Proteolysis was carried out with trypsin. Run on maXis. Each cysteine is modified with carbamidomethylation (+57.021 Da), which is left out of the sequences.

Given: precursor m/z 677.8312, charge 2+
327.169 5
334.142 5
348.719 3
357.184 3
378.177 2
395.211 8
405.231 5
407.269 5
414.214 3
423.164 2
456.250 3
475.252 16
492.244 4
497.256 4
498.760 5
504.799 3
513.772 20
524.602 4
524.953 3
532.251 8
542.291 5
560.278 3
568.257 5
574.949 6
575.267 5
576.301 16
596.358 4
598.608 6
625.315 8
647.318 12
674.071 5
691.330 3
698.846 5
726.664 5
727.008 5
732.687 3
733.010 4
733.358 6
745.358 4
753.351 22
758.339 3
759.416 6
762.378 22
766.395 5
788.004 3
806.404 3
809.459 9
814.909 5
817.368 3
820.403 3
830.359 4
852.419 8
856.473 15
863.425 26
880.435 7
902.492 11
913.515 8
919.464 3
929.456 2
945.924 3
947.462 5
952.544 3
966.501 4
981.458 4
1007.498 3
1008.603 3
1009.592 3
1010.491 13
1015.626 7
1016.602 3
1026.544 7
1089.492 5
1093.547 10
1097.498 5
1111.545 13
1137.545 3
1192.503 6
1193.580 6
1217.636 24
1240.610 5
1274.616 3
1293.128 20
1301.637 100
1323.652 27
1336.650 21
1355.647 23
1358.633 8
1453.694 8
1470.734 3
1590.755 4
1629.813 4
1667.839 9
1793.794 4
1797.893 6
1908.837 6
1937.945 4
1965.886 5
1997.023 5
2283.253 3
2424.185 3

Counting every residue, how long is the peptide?
Number of residues: 13.

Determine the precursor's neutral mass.
Take the m/z, subtract 1.00728, multiply what remains by 2, and you get 1353.648 Da.

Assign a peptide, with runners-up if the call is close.
- SGVTFTWTPSSGK (90%)

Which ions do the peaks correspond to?
327.17 -> b4-H2O, 475.25 -> y5, 492.24 -> b5, 576.30 -> y6, 625.32 -> y12-H2O^2, 745.36 -> y7-NH3, 762.38 -> y7, 863.43 -> y8, 880.44 -> b8, 1010.49 -> y9, 1093.55 -> y10-H2O, 1111.55 -> y10, 1193.58 -> y11-NH3

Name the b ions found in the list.
b5 and b8.

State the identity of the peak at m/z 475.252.
That peak, m/z 475.252, is y5: the last 5 residues (PSSGK), charge 1+.